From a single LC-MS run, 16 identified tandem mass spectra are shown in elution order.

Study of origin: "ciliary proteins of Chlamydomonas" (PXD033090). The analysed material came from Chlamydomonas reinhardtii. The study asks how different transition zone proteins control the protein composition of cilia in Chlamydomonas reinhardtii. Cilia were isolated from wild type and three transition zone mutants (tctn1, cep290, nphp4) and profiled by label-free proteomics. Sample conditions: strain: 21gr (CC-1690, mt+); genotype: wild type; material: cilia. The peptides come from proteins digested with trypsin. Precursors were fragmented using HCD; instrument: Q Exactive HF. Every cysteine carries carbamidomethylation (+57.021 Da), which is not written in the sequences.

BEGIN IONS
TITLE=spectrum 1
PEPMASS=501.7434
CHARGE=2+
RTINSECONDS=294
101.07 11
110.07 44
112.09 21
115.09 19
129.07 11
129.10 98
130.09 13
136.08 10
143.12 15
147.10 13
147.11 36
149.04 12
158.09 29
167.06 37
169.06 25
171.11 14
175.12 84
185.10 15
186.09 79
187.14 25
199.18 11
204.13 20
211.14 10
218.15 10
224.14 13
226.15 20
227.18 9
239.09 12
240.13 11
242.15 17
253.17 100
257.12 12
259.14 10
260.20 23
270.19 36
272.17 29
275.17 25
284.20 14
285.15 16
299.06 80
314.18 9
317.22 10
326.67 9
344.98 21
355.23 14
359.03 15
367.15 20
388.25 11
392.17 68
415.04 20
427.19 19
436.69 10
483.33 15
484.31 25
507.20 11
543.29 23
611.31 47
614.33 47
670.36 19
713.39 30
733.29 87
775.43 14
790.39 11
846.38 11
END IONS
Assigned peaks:
175.12: y1
392.17: y3
507.20: y4
733.29: y6
367.15: y6²⁺
270.19: b2
611.31: b5
158.09: y1-NH3
436.69: y7-NH3²⁺
253.17: b2-NH3
240.13: b4-NH3²⁺
112.09: imm R-NH3
Peptide call: IRPEDCGR (secure, 99%)
Molecular formula: C39H67N15O14S | Monoisotopic mass: 1001.4713 Da | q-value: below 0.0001 | Residues whose order the peaks leave open: I1-R2, P3-E4, C6-G7

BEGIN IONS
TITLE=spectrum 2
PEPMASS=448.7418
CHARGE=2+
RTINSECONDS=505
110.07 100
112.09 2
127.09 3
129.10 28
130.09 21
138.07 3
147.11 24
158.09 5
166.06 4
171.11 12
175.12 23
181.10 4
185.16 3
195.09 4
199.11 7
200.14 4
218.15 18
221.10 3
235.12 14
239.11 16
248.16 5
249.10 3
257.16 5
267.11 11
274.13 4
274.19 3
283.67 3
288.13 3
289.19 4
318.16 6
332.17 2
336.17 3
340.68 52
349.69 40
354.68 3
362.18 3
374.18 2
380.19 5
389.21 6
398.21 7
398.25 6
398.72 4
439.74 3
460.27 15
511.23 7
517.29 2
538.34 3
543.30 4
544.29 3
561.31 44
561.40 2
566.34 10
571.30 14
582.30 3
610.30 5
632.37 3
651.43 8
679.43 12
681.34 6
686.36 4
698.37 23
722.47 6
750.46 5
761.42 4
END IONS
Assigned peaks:
175.12: y1
274.19: y2
460.27: y3
561.31: y4
698.37: y5
349.69: y5²⁺
199.11: b2
336.17: b3
158.09: y1-NH3
257.16: y2-NH3
543.30: y4-H2O
544.29: y4-NH3
340.68: y5-H2O²⁺
389.21: y6-H2O²⁺
181.10: b2-H2O
318.16: b3-H2O
171.11: a2
439.74: p-H2O²⁺
221.10: internal HT-H2O
235.12: internal PH
239.11: internal HT
288.13: internal TW
110.07: imm H
112.09: imm R-NH3
Peptide call: TPHTWVR (secure, 99%)
Molecular formula: C41H61N13O10 | Monoisotopic mass: 895.4664 Da | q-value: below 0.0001 | Residues whose order the peaks leave open: T1-P2

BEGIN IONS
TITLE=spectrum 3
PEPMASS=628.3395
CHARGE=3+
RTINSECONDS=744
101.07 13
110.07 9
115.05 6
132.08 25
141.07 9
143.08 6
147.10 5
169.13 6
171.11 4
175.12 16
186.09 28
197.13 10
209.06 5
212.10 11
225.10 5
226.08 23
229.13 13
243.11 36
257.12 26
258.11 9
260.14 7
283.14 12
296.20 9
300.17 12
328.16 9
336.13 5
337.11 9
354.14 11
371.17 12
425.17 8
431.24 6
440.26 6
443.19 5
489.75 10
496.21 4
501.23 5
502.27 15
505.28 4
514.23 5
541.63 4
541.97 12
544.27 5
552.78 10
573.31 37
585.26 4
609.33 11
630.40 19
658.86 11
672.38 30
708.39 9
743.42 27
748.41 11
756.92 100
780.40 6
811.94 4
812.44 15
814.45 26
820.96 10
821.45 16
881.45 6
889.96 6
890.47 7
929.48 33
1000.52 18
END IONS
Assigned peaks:
175.12: y1
440.26: y4
552.78: y9²⁺
609.33: y10²⁺
658.86: y11²⁺
708.39: y12²⁺
756.92: y13²⁺
820.96: y14²⁺
243.11: b2
371.17: b3
544.27: y9-NH3²⁺
748.41: y13-NH3²⁺
812.44: y14-NH3²⁺
225.10: b2-H2O
226.08: b2-NH3
354.14: b3-NH3
296.20: internal PVV
101.07: imm Q
110.07: imm H
821.45: y14²⁺ M+1
Peptide call: NQQPVVIHQENRPAPR (secure, 99%)
Molecular formula: C80H131N29O24 | Monoisotopic mass: 1881.9922 Da | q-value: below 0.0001 | Residues whose order the peaks leave open: N1-Q2, H8-R12, P13-P15
Apparently also in the isolation window: GGAAADAAVAAQQR (2+, m/z 628.82): b2 115.05, b3 186.09, b4 257.12, b5 328.16, y3 431.24, b6 443.19, y4 502.27, b7 514.23, y5 573.31, b8 585.26, y6 672.38, y7 743.42, y8 814.45, y9 929.48, y10 1000.52

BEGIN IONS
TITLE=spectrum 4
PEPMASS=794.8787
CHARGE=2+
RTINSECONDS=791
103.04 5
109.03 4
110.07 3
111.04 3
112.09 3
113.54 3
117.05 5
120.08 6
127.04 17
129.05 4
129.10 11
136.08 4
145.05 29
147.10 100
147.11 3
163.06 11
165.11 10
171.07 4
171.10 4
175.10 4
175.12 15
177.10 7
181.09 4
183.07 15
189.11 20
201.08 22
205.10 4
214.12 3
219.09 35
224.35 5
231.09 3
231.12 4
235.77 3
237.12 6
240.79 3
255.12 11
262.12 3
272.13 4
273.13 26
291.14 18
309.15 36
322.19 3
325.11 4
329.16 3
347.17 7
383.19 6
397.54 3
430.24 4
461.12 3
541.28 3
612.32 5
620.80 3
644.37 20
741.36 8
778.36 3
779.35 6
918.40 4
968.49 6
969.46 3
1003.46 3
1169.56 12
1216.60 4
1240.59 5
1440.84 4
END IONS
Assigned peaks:
175.12: y1
541.28: y5
612.32: y6
741.36: y7
968.49: y10
1169.56: y13
1240.59: y14
620.80: y14²⁺
205.10: b2
262.12: b3
177.10: a2
110.07: imm H
112.09: imm R-NH3
120.08: imm F
Peptide call: GFGSAGGSGAVEAGHTAR (probable, 90%)
Molecular formula: C65H101N23O24 | Monoisotopic mass: 1587.7390 Da | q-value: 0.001 | Residues whose order the peaks leave open: G1-F2, G6-S8, G9-V11, G14-A17

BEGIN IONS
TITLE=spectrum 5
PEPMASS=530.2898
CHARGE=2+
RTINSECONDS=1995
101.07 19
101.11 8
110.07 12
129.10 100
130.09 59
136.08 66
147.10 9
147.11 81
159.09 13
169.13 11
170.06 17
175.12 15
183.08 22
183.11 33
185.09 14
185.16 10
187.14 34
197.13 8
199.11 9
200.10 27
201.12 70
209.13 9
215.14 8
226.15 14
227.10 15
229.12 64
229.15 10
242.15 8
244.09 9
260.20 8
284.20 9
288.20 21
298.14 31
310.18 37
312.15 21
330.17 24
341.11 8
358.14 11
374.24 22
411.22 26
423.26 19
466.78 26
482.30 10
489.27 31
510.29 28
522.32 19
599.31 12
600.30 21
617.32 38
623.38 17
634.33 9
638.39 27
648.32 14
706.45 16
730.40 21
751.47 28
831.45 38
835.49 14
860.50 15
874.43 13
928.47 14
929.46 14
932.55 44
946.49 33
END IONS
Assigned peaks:
147.11: y1
260.20: y2
374.24: y3
489.27: y4
617.32: y5
730.40: y6
831.45: y7
946.49: y8
229.12: b2
330.17: b3
129.10: y1-H2O
130.09: y1-NH3
599.31: y5-H2O
600.30: y5-NH3
928.47: y8-H2O
929.46: y8-NH3
312.15: b3-H2O
201.12: a2
358.14: internal QDN
101.07: imm Q
101.11: imm K
Peptide call: IDTLQDNLK (secure, 99%)
Molecular formula: C45H78N12O17 | Monoisotopic mass: 1058.5608 Da | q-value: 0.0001 | Residues whose order the peaks leave open: none
Apparently also in the isolation window: KPEALVLYK (2+, m/z 530.82): b2 226.15, y2 310.18, y3 423.26, b6 638.39, y6 706.45, b7 751.47, y7 835.49, y8 932.55

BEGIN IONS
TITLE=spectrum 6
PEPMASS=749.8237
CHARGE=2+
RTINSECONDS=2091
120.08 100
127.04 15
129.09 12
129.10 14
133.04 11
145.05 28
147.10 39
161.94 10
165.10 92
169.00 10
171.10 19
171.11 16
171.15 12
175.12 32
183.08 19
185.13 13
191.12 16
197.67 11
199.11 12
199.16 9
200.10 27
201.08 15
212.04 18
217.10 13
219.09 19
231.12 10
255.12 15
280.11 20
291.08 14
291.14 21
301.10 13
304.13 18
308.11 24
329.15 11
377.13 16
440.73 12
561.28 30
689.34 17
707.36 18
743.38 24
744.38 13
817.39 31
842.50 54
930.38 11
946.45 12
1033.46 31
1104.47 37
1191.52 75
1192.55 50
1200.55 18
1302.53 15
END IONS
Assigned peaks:
175.12: y1
561.28: y4
689.34: y5
817.39: y6
946.45: y7
1033.46: y8
1191.52: y10
308.11: b2
377.13: b3-H2O
280.11: a2
120.08: imm F
133.04: imm C(cam)
Peptide call: FCSASEQQAWER (secure, 99%)
Molecular formula: C63H91N19O22S | Monoisotopic mass: 1497.6307 Da | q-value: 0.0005 | Residues whose order the peaks leave open: F1-C2, S3-A4, A9-E11

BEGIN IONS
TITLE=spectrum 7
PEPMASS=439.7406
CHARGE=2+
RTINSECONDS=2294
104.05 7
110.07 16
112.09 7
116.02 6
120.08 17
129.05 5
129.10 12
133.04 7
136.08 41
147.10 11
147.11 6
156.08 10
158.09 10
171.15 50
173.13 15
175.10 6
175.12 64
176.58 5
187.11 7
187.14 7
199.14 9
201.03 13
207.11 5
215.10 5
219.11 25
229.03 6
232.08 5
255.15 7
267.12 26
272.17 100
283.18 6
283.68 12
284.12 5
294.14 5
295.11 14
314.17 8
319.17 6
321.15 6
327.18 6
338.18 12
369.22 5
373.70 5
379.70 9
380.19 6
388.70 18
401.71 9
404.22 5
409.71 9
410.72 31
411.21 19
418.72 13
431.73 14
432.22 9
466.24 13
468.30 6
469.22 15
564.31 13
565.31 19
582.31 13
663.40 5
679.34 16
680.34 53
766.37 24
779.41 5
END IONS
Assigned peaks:
175.12: y1
319.17: y3
466.24: y4
565.31: y5
680.34: y6
779.41: y7
199.14: b2
314.17: b3
158.09: y1-NH3
171.15: a2
112.09: imm R-NH3
120.08: imm F
Peptide call: VVDVFSGR (secure, 99%)
Molecular formula: C39H63N11O12 | Monoisotopic mass: 877.4658 Da | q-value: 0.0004 | Residues whose order the peaks leave open: S6-G7

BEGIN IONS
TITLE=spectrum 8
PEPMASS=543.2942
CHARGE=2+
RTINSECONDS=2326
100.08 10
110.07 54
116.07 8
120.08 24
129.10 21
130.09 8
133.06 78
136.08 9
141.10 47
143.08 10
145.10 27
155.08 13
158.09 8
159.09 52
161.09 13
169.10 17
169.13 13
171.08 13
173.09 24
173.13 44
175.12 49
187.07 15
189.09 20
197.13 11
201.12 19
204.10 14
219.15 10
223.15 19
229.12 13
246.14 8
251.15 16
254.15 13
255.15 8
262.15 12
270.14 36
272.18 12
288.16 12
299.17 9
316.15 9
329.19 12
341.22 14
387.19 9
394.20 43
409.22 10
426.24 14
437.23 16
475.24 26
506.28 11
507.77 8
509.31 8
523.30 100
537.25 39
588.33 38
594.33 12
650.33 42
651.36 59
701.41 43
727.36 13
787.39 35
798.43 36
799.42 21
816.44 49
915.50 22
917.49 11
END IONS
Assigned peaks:
175.12: y1
329.19: y3
426.24: y4
523.30: y5
262.15: y5²⁺
594.33: y6
651.36: y7
798.43: y8
189.09: b2
288.16: b3
158.09: y1-NH3
409.22: y4-NH3
506.28: y5-NH3
171.08: b2-H2O
270.14: b3-H2O
161.09: a2
120.08: imm F
Peptide call: TSVFGAPPPGR (secure, 99%)
Molecular formula: C49H76N14O14 | Monoisotopic mass: 1084.5665 Da | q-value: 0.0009 | Residues whose order the peaks leave open: T1-S2, P9-G10

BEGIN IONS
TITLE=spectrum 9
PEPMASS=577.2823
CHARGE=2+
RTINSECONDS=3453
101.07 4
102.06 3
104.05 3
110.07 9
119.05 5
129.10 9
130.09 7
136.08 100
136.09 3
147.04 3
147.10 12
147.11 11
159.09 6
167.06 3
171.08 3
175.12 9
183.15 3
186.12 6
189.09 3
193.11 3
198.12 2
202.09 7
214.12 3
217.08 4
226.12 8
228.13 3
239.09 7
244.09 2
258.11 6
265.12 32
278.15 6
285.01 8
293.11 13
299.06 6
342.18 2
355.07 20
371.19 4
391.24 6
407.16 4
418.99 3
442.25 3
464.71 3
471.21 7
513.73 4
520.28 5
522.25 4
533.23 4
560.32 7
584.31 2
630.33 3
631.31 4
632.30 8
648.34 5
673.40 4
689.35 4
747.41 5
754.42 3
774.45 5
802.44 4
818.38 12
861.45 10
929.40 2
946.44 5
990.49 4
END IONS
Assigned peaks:
147.11: y1
278.15: y2
391.24: y3
520.28: y4
648.34: y5
747.41: y6
861.45: y7
990.49: y8
293.11: b2
407.16: b3
129.10: y1-H2O
130.09: y1-NH3
630.33: y5-H2O
631.31: y5-NH3
265.12: a2
186.12: internal NV-CO
214.12: internal NV
228.13: internal VQ
244.09: internal EN
258.11: internal QE
342.18: internal NVQ
371.19: internal QEL
101.07: imm Q
102.06: imm E
104.05: imm M
136.08: imm Y
Peptide call: YENVQELMK (secure, 99%)
Molecular formula: C50H80N12O17S | Monoisotopic mass: 1152.5485 Da | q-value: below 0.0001 | Residues whose order the peaks leave open: none

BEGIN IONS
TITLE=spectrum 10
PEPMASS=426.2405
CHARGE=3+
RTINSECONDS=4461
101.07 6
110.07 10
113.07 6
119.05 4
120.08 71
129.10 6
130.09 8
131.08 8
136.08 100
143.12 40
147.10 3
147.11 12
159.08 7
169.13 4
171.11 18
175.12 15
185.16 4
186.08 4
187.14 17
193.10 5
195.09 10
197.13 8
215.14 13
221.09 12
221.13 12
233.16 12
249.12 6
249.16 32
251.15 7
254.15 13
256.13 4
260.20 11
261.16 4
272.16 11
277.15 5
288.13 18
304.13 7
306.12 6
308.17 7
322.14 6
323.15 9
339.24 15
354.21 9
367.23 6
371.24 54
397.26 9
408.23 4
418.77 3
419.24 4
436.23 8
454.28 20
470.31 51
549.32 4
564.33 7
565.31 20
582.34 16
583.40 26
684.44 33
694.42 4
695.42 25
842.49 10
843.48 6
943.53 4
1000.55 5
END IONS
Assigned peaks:
147.11: y1
260.20: y2
397.26: y3
454.28: y4
582.34: y5
695.42: y6
842.49: y7
943.53: y8
1000.55: y9
277.15: b2
129.10: y1-H2O
130.09: y1-NH3
565.31: y5-NH3
249.16: a2
304.13: internal YGT-H2O
308.17: internal GHL
322.14: internal YGT
323.15: internal QGH
436.23: internal LQGH
101.07: imm Q
110.07: imm H
120.08: imm F
136.08: imm Y
Peptide call: IYGTFLQGHLK (secure, 99%)
Molecular formula: C61H93N15O15 | Monoisotopic mass: 1275.6976 Da | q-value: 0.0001 | Residues whose order the peaks leave open: I1-Y2

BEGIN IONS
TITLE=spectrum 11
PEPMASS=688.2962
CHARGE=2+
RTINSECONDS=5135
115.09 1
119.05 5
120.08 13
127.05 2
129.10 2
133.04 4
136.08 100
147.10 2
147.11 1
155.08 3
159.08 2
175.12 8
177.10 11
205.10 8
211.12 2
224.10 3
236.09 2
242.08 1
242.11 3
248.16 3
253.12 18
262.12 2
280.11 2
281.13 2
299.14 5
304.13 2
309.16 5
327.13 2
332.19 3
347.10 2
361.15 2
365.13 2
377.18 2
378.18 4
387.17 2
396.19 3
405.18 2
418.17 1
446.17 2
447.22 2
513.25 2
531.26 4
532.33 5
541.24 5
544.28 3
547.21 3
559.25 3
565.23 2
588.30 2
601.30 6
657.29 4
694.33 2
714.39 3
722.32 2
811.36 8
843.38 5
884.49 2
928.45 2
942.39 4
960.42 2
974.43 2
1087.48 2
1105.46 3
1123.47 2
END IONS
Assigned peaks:
253.12: y2
657.29: y6
811.36: y8
205.10: b2
262.12: b3
565.23: b6
1123.47: b12
446.17: b5-H2O
547.21: b6-H2O
942.39: b11-H2O
1105.46: b12-H2O
177.10: a2
155.08: internal PG
224.10: internal PGS-H2O
242.11: internal PGS
299.14: internal YY-CO
309.16: internal PGPG
327.13: internal YY
396.19: internal PGPGS
405.18: internal PGSY
559.25: internal PGPGSY
120.08: imm F
136.08: imm Y
Peptide call: GFGSDTPGPGSYYA (probable, 90%)
Molecular formula: C62H82N14O22 | Monoisotopic mass: 1374.5728 Da | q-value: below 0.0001 | Residues whose order the peaks leave open: G1-F2, S4-T6, P7-G8, P9-Y12, Y13-A14

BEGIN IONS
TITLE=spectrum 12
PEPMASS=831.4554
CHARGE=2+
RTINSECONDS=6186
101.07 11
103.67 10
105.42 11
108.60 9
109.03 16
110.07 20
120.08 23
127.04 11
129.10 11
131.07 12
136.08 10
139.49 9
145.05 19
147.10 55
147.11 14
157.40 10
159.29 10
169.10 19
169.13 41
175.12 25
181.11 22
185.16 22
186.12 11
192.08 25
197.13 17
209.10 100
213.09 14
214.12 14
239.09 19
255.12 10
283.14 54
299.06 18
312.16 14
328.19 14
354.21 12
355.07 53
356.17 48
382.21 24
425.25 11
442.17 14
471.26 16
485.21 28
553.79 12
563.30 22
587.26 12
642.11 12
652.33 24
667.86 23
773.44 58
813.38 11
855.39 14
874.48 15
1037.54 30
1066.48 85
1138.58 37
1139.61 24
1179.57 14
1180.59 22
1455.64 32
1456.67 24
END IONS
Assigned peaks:
175.12: y1
563.30: y5
773.44: y7
874.48: y8
1037.54: y9
1138.58: y10
667.86: y12²⁺
328.19: b3
185.16: a2
110.07: imm H
136.08: imm Y
Peptide call: VLDPVTYTPLPHGPR (secure, 99%)
Molecular formula: C77H120N20O21 | Monoisotopic mass: 1660.8937 Da | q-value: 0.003 | Residues whose order the peaks leave open: V1-D3, P4-V5, P9-L10, P11-P14

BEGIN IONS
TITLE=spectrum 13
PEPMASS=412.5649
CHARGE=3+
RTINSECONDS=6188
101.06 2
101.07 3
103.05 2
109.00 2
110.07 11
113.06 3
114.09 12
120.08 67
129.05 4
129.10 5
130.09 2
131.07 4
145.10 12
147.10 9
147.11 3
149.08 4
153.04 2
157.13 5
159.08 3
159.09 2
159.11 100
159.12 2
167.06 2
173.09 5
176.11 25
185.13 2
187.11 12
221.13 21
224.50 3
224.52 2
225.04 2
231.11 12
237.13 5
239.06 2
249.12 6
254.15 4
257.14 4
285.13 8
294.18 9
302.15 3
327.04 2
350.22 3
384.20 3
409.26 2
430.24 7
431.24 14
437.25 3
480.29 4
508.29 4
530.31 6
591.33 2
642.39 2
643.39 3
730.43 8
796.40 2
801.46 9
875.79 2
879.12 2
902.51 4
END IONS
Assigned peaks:
147.11: y1
294.18: y2
431.24: y3
530.31: y4
643.39: y5
730.43: y6
801.46: y7
902.51: y8
187.11: b2
129.10: y1-H2O
130.09: y1-NH3
159.11: a2
145.10: internal TA-CO
159.08: internal AS
173.09: internal TA
221.13: internal FT-CO
231.11: internal FT-H2O
237.13: internal VH
249.12: internal FT
257.14: internal HF-CO
285.13: internal HF
350.22: internal LVH
384.20: internal VHF
437.25: internal SLVH
110.07: imm H
120.08: imm F
Peptide call: SVFTASLVHFK (secure, 99%)
Molecular formula: C59H90N14O15 | Monoisotopic mass: 1234.6710 Da | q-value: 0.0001 | Residues whose order the peaks leave open: S1-V2

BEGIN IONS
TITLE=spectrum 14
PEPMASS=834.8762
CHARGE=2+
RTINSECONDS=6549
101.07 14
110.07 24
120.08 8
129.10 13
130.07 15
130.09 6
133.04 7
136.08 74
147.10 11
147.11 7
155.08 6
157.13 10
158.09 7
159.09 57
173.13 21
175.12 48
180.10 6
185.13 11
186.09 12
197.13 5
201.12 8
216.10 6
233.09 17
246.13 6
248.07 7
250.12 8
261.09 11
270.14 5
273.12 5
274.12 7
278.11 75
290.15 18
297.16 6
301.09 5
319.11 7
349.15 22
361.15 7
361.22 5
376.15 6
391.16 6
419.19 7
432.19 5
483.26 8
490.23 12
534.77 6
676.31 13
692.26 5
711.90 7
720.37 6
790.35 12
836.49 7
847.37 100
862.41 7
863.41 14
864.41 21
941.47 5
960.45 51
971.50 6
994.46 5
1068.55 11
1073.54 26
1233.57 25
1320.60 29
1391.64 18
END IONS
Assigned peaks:
175.12: y1
290.15: y2
490.23: y4
676.31: y5
790.35: y6
847.37: y7
960.45: y8
1073.54: y9
1233.57: y10
1320.60: y11
1391.64: y12
278.11: b2
349.15: b3
158.09: y1-NH3
273.12: y2-NH3
261.09: b2-NH3
692.26: b6-NH3
250.12: a2
186.09: internal NA
246.13: internal CL-CO
248.07: internal SC
274.12: internal CL
301.09: internal ASC-H2O
319.11: internal ASC
361.15: internal SCL
432.19: internal ASCL
133.04: imm C(cam)
136.08: imm Y
159.09: imm W
Peptide call: YNASCLIGNWAEDR (secure, 99%)
Molecular formula: C71H105N21O24S | Monoisotopic mass: 1667.7362 Da | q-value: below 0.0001 | Residues whose order the peaks leave open: Y1-N2, A11-E12

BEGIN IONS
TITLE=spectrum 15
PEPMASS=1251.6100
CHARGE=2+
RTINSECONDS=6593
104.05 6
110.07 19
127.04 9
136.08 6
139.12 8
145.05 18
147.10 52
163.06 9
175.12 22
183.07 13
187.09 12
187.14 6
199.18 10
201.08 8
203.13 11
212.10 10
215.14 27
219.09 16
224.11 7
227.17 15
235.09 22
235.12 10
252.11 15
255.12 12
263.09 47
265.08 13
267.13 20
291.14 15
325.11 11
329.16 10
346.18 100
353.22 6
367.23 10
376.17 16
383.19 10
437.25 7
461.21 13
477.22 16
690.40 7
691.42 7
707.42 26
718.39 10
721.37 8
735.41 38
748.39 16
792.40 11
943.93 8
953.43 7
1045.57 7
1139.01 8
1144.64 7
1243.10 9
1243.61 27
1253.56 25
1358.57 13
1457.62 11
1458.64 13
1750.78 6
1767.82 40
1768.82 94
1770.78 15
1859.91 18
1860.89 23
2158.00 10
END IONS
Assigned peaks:
175.12: y1
346.18: y3
461.21: y4
721.37: y6
792.40: y7
1358.57: y11
1767.82: y15
227.17: b2
735.41: b7
1045.57: b10
1144.64: b11
329.16: y3-NH3
1750.78: y15-NH3
943.93: y16-H2O²⁺
367.23: b4-H2O
718.39: b7-NH3
199.18: a2
707.42: a7
1243.10: p-NH3²⁺
110.07: imm H
136.08: imm Y
Peptide call: LLASVNHPNVVCYNEAFLDGNR (probable, 90%)
Molecular formula: C109H168N32O34S | Monoisotopic mass: 2501.2121 Da | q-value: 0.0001 | Residues whose order the peaks leave open: A3-H7, P8-V10, C12-E15, F17-L18, G20-N21

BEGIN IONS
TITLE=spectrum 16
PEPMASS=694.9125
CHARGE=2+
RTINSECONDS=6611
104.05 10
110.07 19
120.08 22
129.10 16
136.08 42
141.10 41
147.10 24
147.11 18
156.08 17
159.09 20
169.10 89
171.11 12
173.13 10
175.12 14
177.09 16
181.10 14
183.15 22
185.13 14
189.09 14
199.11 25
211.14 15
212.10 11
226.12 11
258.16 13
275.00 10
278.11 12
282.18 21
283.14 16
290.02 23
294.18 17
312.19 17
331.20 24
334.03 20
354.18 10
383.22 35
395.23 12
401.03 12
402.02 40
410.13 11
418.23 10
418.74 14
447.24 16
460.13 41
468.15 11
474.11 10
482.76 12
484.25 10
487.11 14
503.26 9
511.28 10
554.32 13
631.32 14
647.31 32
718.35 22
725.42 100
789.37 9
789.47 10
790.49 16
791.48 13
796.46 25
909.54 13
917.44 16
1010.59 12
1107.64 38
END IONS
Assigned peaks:
147.11: y1
331.20: y3
418.23: y4
725.42: y7
796.46: y8
909.54: y9
1010.59: y10
1107.64: y11
554.32: y11²⁺
169.10: b2
282.18: b3
129.10: y1-H2O
141.10: a2
294.18: internal LPT-H2O
312.19: internal LPT
395.23: internal PPLS
Peptide call: APLPTLAPPLSPSK (secure, 99%)
Molecular formula: C65H109N15O18 | Monoisotopic mass: 1387.8075 Da | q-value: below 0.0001 | Residues whose order the peaks leave open: A1-P2, P8-L10, P12-S13